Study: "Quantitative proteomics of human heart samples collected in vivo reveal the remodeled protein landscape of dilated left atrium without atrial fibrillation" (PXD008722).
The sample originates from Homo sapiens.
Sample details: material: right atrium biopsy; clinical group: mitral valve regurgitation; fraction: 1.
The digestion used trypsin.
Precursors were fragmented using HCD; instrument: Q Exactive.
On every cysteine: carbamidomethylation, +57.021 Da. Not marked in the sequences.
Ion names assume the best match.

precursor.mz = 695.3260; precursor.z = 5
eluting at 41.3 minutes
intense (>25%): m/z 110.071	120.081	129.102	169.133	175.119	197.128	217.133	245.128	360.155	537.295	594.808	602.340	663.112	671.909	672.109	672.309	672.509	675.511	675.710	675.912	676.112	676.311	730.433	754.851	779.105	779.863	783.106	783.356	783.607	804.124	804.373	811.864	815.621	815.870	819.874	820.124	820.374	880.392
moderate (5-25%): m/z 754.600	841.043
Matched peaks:
175.119  y1 +R
602.340  y4 +QIW
730.433  y5 +K
537.295  y9++
594.808  y10++ +D
783.356  y13++ +M[Oxidation]DD
811.864  y14++ +G
880.392  y15++ +H
841.043  y23+++
675.511  y31^5
197.128  b2 +VP
779.863  y14-CH4SO++
169.133  a2
360.155  internal PFD
110.071  immonium H
120.081  immonium F
675.710  y31^5 isotope
675.912  y31^5 2nd isotope
676.112  y31^5 3rd isotope
Potential peptides:
* VPFDAATLHTSTAMAAQHGM[Oxidation]DDDGTGQKQIWR, probability 0.90
Mods: oxidation on M20
Elemental formula: C147H226N44O50S2
Theoretical neutral mass: 3471.5936 Da
Error: +0.0 ppm
Intensity explained: 52%
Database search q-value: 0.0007
Source protein: Gelsolin (GSN, P06396)
Residues: 420-451
Protein's organism: Homo sapiens
Precursor neutral mass: 3471.594 Da
Order taken from the database: F3-H9, T10-Q17, M20-D22, G24-Q27, Q29-W31